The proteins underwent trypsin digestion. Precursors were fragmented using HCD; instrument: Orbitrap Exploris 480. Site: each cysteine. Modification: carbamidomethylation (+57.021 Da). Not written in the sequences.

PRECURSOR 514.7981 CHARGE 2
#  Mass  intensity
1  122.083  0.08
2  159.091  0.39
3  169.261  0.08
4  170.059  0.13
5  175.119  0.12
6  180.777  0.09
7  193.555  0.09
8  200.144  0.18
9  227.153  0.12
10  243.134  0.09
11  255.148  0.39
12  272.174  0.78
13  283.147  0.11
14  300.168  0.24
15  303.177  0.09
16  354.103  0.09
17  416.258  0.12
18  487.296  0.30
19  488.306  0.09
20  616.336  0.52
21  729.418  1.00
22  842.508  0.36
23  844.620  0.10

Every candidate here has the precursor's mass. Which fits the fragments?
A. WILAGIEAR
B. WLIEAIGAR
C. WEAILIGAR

B, i.e. WLIEAIGAR. Totals of matched b and y ions: 5 for A, 8 for B and 4 for C.

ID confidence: almost certain
Peak assignments:
159.091: imm(W)
175.119: y1
243.134: int IE
272.174: a2
300.168: b2
303.177: y3
416.258: y4
487.296: y5
616.336: y6
729.418: y7
842.508: y8